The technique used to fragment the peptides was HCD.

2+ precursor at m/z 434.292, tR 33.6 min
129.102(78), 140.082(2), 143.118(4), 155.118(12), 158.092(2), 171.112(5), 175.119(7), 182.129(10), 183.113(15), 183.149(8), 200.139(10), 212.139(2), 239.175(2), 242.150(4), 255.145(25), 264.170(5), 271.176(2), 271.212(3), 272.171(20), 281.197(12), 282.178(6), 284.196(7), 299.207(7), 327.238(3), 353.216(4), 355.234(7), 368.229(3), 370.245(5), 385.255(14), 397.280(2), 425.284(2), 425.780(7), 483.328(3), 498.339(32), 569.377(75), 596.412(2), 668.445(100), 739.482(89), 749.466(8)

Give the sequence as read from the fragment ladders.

The precursor ion at m/z 434.292 carries charge 2+, so its neutral mass is 866.569 Da.

Here is the y series, read from the C-terminus and starting from water plus a proton (19.018):
y1 175.119: +156.101 = R
y2 272.171: +97.052 = P
y3 385.255: +113.084 = L/I
y4 498.339: +113.084 = L/I
y5 569.377: +71.038 = A
y6 668.445: +99.068 = V
y7 739.482: +71.037 = A
Subtract the last y ion from the whole peptide (MH+): 128.09 = K

Beginning at a proton (1.007), read the b ions from the N-terminus:
b2 200.139: +199.132 = a gap (could be A + K, in either order)
b3 299.207: +99.068 = V
b4 370.245: +71.038 = A
b5 483.328: +113.083 = L/I
b6 596.412: +113.084 = L/I
From: last b ion; to: whole peptide (MH+ - H2O); difference: 253.15 = a gap (could be P + R, in either order)

So the match is KAVAIIPR, and its mass works out to 866.570 Da. The steps do not tell L from I, so the letters chosen there are not shown by the ladders.

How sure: 99%
Marked peaks: [(143.118, "AV-CO internal"), (158.092, "y1-NH3"), (171.112, "AV internal"), (175.119, "y1"), (182.129, "b2-H2O"), (183.113, "b2-NH3"), (200.139, "b2"), (242.150, "AVA internal"), (255.145, "y2-NH3"), (271.212, "a3"), (272.171, "y2"), (281.197, "b3-H2O"), (282.178, "b3-NH3"), (284.196, "VAI internal"), (299.207, "b3"), (353.216, "b4-NH3"), (355.234, "AVAI internal"), (368.229, "y3-NH3"), (370.245, "b4"), (385.255, "y3"), (397.280, "VAII internal"), (425.284, "precursor-H2O++"), (425.780, "precursor-NH3++"), (483.328, "b5"), (498.339, "y4"), (569.377, "y5"), (596.412, "b6"), (668.445, "y6"), (739.482, "y7")]